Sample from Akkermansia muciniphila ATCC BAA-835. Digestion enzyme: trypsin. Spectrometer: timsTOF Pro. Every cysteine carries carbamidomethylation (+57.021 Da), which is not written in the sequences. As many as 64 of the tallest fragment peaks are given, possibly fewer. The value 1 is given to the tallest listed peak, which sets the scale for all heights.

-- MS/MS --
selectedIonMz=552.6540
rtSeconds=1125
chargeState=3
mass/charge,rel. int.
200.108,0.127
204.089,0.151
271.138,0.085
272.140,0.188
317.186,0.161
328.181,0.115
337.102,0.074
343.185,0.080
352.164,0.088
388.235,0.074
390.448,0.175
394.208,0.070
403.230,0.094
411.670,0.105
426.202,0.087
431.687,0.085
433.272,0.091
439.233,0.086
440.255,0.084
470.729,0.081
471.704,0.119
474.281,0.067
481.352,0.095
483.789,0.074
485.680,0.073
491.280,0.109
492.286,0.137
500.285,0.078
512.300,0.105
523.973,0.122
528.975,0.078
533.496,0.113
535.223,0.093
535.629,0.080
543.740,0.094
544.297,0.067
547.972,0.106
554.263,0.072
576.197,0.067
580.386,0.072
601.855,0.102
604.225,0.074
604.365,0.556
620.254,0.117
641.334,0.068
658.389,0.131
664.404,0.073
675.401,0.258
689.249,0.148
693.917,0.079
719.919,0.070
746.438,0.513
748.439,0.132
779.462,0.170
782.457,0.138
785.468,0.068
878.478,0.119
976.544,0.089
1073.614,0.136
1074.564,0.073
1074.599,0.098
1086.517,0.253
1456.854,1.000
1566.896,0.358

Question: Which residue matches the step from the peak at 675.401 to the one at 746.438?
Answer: The residue mass of alanine (A) is 71.037, which matches the gap of 71.037.

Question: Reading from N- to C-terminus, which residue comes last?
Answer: It is lysine (K).

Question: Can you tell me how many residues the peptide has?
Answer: Length: 17 residues.

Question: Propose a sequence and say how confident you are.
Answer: AQAALKPVMAALGSTVK [very strong]

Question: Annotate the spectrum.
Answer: 491.280 y5, 604.365 y6, 675.401 y7, 746.438 y8, 976.544 y10, 1456.854 y15, 528.975 y16(3+), 271.138 b3, 719.919 y15-H2O(2+), 1566.896 y16-H2O